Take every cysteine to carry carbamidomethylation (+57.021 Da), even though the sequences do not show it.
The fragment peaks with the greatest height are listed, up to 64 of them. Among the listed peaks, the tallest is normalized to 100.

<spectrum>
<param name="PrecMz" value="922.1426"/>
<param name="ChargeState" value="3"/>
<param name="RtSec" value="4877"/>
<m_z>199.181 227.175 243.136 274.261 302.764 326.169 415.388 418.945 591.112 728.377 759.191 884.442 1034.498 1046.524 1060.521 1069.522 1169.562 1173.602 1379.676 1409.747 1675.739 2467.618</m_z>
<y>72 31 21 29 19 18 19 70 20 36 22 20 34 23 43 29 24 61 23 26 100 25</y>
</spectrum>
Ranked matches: {"LLEASLAGLEDNEHVISELENELAR": "90%"}
Mods: none
Formula: C118H194N32O44
Monoisotopic mass: 2763.3927 Da
Precursor error: +4.8 ppm
Intensity explained: 40%
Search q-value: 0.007
Protein: Short stop, isoform H (shot, A1Z9J3)
Location: 1145-1169
Protein's organism: Drosophila melanogaster
Observed mass: 2763.406 Da
Ions assigned: 199.18: a2 | 1173.60: y10 | 1060.52: y9 | 227.18: b2 | 1069.52: y19^2 | 1409.75: y12 | 1169.56: y21^2 | 884.44: y15^2

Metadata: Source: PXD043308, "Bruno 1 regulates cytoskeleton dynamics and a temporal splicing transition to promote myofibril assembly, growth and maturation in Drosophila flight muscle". The sample comes from Drosophila melanogaster. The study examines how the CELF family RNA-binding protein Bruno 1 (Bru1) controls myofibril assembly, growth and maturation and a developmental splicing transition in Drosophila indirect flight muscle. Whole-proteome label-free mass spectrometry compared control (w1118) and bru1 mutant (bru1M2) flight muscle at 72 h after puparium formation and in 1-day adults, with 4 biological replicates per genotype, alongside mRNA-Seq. The sample: material: flight muscle. Protease used: trypsin. Acquisition details: instrument Q Exactive HF, fragmentation HCD.